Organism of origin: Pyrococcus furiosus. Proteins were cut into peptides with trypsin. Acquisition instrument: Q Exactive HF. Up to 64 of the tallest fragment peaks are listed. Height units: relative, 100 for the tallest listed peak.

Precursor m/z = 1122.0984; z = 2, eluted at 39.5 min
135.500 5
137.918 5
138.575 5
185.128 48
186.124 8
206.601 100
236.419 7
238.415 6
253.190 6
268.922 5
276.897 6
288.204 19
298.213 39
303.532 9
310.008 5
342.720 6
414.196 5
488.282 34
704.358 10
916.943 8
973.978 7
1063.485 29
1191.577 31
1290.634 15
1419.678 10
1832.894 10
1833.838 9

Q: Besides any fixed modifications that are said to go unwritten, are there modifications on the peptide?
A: Nope.

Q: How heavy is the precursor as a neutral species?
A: It is 2242.182 Da, since (m/z − 1.00728) × 2 gives that value.

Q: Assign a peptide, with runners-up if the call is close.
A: IALINDALEVKETETDAEIR, 99%

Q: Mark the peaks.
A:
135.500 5 ?
137.918 5 ?
138.575 5 ?
185.128 48 b2
186.124 8 ?
206.601 100 ?
236.419 7 ?
238.415 6 ?
253.190 6 ?
268.922 5 ?
276.897 6 ?
288.204 19 y2
298.213 39 b3
303.532 9 ?
310.008 5 ?
342.720 6 ?
414.196 5 internal INDA
488.282 34 y4
704.358 10 y6
916.943 8 y16 2+
973.978 7 ?
1063.485 29 y9
1191.577 31 y10
1290.634 15 y11
1419.678 10 y12
1832.894 10 y16
1833.838 9 ?